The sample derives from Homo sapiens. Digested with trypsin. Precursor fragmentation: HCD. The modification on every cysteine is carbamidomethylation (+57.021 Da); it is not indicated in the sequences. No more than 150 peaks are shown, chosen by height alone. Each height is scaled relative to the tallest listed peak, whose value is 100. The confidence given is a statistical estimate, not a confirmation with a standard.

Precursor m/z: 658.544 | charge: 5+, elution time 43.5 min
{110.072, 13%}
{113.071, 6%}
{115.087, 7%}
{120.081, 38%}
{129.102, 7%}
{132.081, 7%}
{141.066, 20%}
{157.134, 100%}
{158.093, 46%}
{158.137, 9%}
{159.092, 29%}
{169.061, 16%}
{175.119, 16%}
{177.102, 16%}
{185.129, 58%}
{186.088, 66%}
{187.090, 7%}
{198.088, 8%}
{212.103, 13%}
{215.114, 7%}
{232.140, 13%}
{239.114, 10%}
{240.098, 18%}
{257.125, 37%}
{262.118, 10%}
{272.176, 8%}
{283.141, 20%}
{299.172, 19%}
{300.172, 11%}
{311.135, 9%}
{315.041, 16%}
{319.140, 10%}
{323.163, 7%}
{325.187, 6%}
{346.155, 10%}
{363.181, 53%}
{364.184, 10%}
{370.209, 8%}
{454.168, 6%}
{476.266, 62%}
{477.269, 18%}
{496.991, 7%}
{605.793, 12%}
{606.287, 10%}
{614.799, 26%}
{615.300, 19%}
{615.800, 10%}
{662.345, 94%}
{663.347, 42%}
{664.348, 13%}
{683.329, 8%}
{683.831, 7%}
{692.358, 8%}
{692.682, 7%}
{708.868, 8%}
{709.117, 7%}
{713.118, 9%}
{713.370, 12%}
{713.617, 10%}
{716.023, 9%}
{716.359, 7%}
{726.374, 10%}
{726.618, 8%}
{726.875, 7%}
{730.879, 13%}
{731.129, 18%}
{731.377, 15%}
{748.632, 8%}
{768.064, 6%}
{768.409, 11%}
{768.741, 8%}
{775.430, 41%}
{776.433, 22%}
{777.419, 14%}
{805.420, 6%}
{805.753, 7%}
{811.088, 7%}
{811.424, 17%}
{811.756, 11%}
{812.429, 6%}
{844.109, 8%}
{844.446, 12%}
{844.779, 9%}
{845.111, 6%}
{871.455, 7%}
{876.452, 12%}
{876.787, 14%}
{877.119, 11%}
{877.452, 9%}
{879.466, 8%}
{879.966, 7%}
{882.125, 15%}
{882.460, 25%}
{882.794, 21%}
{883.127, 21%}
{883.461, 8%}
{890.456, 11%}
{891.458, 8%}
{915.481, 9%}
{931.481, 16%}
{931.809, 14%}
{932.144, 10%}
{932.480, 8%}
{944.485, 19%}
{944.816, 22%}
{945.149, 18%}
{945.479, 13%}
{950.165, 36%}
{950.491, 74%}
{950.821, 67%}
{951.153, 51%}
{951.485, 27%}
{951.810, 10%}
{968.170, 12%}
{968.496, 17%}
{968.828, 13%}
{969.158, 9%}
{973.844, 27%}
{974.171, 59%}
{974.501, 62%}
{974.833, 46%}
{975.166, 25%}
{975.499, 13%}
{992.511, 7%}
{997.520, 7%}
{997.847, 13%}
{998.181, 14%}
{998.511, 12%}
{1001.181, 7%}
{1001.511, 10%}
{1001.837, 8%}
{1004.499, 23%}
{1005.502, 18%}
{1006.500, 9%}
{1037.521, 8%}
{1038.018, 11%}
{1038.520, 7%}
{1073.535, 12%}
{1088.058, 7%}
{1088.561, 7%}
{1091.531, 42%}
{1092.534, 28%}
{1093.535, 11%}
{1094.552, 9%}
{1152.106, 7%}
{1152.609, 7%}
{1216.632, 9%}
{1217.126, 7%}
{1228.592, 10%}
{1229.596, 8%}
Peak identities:
y1	175.119
y2	232.140
y3	363.181
y4	476.266
y5	662.345
y6	775.430
y7	890.456
y8	1004.499
y9	1091.531
y10	1228.592
y10(2+)	614.799
y11(2+)	683.329
y19(3+)	811.088
y20(3+)	844.109
y21(3+)	882.125
y25(3+)	997.520
b2	185.129
b3	299.172
b4	370.209
b13(2+)	713.370
b23(3+)	876.452
y1-NH3	158.093
y2-NH3	215.114
y3-NH3	346.155
y5-NH3(2+)	323.163
y10-H2O(2+)	605.793
y10-NH3(2+)	606.287
a2	157.134
internal AN	186.088
internal TH	239.114
internal ANA	257.125
internal FN	262.118
internal IW-CO	272.176
internal IW	300.172
internal GFN	319.140
internal HSND	454.168
immonium H	110.072
immonium F	120.081
immonium W	159.092
a2 13C	158.137
internal AN 13C	187.090
y3 13C	364.184
y4 13C	477.269
y10(2+) 13C	615.300
y10(2+) 13C2	615.800
y5 13C	663.347
y5 13C2	664.348
y11(2+) 13C	683.831
y6 13C	776.433
y19(3+) 13C	811.424
y19(3+) 13C2	811.756
y20(3+) 13C	844.446
y20(3+) 13C2	844.779
y20(3+) 13C3	845.111
b23(3+) 13C	876.787
b23(3+) 13C2	877.119
b23(3+) 13C3	877.452
y21(3+) 13C	882.460
y21(3+) 13C2	882.794
y21(3+) 13C3	883.127
y7 13C	891.458
y25(3+) 13C	997.847
y25(3+) 13C2	998.181
y25(3+) 13C3	998.511
y8 13C	1005.502
y8 13C2	1006.500
y9 13C	1092.534
y9 13C2	1093.535
y10 13C	1229.596
Candidate peptides:
- LANAAGFNVEKFYRIKTHHSNDIWIMGR [high, 99%]
Modifications: none; Explained intensity: 54%; Backbone bonds with an ion: 18 of 27; Residues whose order the peaks leave open: L1-A2, A5-F7, E10-Y13, R14-T17